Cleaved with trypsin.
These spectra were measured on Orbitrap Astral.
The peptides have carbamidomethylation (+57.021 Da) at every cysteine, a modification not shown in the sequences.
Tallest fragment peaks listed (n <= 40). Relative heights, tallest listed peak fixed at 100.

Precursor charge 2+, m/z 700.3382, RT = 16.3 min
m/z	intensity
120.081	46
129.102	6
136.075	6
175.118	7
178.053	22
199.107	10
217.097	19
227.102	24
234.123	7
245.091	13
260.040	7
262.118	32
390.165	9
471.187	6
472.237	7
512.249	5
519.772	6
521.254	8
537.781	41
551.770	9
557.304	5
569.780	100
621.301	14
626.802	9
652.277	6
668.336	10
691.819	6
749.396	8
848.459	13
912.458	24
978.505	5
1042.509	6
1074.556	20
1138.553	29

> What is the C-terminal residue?
R = arginine.

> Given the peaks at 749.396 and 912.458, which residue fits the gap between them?
The match is tyrosine (Y): gap 163.062, residue mass 163.063.

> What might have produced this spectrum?
FNPEYKEM[+15.9949]GLR, probability 99%

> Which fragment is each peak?
120.081: Imm-F, 136.075: Imm-Y, 175.118: y1, 199.107: int(PE-28), 227.102: int(PE), 234.123: a2, 245.091: b2-17, 262.118: b2, 390.165: int(PEY), 471.187: b4-17, 512.249: y8-18^2, 521.254: y8^2, 537.781: y9-64^2, 557.304: y5-64, 569.780: y9^2, 621.301: y5, 626.802: y10^2, 668.336: p-64^2, 691.819: p-17^2, 749.396: y6, 848.459: y7-64, 912.458: y7, 1074.556: y9-64, 1138.553: y9

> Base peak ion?
mz=569.780; ion=y9^2; description=the last 9 residues (PEYKEMGLR), charge 2+

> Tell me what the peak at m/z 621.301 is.
That's y5 at m/z 621.301, in other words the last 5 residues (EMGLR), charge 1+.

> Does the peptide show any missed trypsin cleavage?
1 found, after K6.